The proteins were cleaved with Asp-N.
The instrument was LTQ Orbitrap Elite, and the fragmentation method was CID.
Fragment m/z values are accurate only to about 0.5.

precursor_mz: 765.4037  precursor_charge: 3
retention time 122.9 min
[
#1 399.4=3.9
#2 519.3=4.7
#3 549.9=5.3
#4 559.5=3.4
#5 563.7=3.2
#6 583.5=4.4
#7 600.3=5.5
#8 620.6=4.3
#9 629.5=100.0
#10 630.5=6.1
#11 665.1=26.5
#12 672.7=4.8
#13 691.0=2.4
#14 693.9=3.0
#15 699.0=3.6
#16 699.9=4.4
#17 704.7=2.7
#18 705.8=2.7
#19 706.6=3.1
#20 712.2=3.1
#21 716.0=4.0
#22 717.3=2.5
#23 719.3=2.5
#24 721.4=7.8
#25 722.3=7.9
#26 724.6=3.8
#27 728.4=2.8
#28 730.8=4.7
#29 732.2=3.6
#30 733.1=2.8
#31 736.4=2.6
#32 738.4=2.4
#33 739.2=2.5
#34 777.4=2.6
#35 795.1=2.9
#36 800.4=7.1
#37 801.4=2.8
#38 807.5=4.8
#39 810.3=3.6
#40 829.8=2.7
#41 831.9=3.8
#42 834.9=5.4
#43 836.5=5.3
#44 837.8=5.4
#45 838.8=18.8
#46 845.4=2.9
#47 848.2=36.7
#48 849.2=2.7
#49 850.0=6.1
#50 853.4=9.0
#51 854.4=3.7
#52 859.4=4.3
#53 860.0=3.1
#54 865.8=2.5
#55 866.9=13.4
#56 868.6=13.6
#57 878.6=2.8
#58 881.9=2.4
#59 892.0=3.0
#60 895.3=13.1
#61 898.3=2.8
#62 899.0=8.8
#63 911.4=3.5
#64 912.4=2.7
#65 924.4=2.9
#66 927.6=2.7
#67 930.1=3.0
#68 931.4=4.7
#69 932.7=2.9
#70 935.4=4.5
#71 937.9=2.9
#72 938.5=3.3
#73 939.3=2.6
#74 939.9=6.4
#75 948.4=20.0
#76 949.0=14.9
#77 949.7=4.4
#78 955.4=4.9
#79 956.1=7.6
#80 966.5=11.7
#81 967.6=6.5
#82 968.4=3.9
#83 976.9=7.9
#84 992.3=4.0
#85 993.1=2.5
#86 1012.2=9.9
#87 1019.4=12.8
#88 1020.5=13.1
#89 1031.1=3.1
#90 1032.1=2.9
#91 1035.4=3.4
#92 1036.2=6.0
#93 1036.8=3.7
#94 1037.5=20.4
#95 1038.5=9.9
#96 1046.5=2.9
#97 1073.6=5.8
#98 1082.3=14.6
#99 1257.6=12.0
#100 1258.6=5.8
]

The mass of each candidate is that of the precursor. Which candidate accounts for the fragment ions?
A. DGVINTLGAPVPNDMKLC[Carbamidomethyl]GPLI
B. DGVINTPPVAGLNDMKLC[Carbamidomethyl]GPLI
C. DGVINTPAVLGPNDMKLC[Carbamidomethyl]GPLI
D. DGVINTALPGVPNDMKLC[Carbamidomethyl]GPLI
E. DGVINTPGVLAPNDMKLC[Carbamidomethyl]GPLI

DGVINTPGVLAPNDMKLC[Carbamidomethyl]GPLI (E). Matched fragment ions of the b and y series: 19 for A, 15 for B, 18 for C, 20 for D and 22 for E.

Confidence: secure, 99%
Fragment assignments: 600.3 (b6), 629.5 (y11²⁺), 665.1 (y12²⁺), 721.4 (y13²⁺), 800.4 (y7), 801.4 (y7 13C), 848.2 (y16²⁺), 853.4 (b9), 854.4 (b9 13C), 868.6 (b17²⁺), 931.4 (y8), 948.4 (b18²⁺ or b10-H2O), 966.5 (b10), 967.6 (b10 13C), 1012.2 (y19²⁺), 1019.4 (b11-H2O), 1020.5 (b11-NH3), 1037.5 (b11), 1038.5 (b11 13C), 1046.5 (y9), 1082.3 (b21²⁺), 1257.6 (y11), 1258.6 (y11 13C)